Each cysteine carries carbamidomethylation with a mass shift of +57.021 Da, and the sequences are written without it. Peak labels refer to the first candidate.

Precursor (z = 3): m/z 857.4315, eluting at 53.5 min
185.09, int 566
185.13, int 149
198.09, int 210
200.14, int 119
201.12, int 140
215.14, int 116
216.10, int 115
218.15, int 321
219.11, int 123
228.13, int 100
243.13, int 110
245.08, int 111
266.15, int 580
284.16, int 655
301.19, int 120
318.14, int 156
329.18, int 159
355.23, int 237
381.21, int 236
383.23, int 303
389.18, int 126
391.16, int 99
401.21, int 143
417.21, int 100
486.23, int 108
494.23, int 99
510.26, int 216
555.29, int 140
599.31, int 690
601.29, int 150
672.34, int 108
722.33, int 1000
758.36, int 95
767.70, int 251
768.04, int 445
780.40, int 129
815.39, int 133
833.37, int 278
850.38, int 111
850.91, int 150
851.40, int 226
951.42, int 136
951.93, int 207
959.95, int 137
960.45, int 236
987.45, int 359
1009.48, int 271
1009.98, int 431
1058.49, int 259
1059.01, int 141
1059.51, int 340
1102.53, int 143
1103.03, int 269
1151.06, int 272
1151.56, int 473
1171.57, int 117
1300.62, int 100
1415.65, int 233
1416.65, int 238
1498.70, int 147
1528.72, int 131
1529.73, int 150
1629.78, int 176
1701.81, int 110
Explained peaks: 218.15 is y2, 381.21 is y3, 510.26 is y4, 722.33 is y6, 987.45 is y8, 494.23 is y8^2, 1058.49 is y9, 1171.57 is y10, 1300.62 is y11, 1415.65 is y12, 1528.72 is y13, 1629.78 is y14, 815.39 is y14^2, 850.91 is y15^2, 959.95 is y16^2, 1009.48 is y17^2, 1059.01 is y18^2, 1102.53 is y19^2, 1151.06 is y20^2, 767.70 is y20^3, 200.14 is y2-H2O, 201.12 is y2-NH3, 833.37 is y7-NH3, 951.42 is y16-NH3^2, 266.15 is int(PSV-H2O), 284.16 is int(PSV), 383.23 is int(PSVV), 389.18 is int(VW[Dioxidation]A), 391.16 is int(W[Dioxidation]AT), 417.21 is int(VVW[Dioxidation]), 601.29 is int(PSVVW[Dioxidation]), 672.34 is int(PSVVW[Dioxidation]A), 768.04 is y20^3 M+1, 851.40 is y15^2 M+1, 951.93 is y16-NH3^2 M+1, 960.45 is y16^2 M+1, 1009.98 is y17^2 M+1, 1059.51 is y18^2 M+1, 1103.03 is y19^2 M+1, 1151.56 is y20^2 M+1, 1416.65 is y12 M+1, 1529.73 is y13 M+1
Top candidate: VGIPSVVW[Dioxidation]ATIDELAHQPDEYAK, strong, 90%
Molecular formula: C116H176N28O38; Bonds covered: 17 of 22; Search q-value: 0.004; Protein's organism: Coprothermobacter proteolyticus; Observed mass: 2569.273 Da

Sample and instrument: Conditions of this sample: organism: SEM1b microbial consortium (Ruminiclostridium thermocellum, Coprothermobacter proteolyticus, Methanothermobacter thermautotrophicus and others); material: cells from culture; medium: spruce cellulose medium; time: 13 h. Proteolysis: trypsin. Precursors were fragmented using HCD; instrument: Q Exactive.